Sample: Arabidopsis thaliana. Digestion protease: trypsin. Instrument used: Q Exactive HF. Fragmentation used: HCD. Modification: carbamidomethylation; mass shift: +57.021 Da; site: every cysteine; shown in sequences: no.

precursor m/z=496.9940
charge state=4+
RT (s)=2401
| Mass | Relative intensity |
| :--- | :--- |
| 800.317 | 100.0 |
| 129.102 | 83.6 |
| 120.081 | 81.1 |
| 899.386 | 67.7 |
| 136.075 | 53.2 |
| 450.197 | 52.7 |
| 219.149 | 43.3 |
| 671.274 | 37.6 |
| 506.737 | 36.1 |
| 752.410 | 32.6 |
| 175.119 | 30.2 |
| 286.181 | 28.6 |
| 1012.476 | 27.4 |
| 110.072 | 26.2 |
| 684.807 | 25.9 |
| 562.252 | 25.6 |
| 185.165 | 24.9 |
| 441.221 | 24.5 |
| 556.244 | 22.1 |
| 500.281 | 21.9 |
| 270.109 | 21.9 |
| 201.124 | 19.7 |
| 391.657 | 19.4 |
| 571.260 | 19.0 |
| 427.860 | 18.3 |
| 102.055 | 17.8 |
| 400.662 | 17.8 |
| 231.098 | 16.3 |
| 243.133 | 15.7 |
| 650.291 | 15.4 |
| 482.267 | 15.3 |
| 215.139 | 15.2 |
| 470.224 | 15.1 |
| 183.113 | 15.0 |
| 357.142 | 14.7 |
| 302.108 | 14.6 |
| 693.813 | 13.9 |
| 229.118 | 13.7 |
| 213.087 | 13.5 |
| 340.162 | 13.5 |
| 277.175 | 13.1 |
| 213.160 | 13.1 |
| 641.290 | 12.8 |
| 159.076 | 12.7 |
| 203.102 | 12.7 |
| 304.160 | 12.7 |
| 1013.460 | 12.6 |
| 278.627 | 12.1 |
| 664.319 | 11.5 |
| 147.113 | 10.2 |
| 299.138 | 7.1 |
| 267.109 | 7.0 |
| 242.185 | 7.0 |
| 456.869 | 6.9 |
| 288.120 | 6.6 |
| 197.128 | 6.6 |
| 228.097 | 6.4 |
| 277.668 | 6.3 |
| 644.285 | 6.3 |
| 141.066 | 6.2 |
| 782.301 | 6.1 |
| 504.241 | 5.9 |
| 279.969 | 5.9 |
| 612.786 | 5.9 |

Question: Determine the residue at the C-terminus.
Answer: Arginine (R).

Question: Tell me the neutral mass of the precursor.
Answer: Neutral mass: 1983.947 Da; formula: (m/z − 1.00728) × 4.

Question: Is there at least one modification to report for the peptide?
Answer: Nope.

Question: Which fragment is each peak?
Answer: {"y1 +R": 175.12, "y2 +E": 304.16, "y3 +H": 441.22, "y4 +D": 556.24, "y4^2": 278.63, "y5 +D": 671.27, "y6 +E": 800.32, "y6^2": 400.66, "y7 +V": 899.39, "y7^2": 450.20, "y8 +L": 1012.48, "y8^2": 506.74, "y9^2 +E": 571.26, "y11^2 +GT": 650.29, "y12^2 +S": 693.81, "b2 +LK": 242.19, "b5 +NGS": 500.28, "y6-H2O": 782.30, "y6-H2O^2": 391.66, "y9-H2O^2": 562.25, "y11-H2O^2": 641.29, "y12-H2O^2": 684.81, "b5-H2O": 482.27, "internal GT-H2O": 141.07, "internal GT": 159.08, "internal LV-CO": 185.17, "internal VE-CO": 201.12, "internal TE-CO": 203.10, "internal TE-H2O": 213.09, "internal LV": 213.16, "internal EL-CO": 215.14, "internal VE": 229.12, "internal TE": 231.10, "internal EL": 243.13, "internal HE": 267.11, "internal GTE-H2O": 270.11, "internal GTE": 288.12, "Imm-E": 102.06, "Imm-H": 110.07}

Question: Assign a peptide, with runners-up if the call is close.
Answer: LKNGSVSGTELVEDDHER (0.99)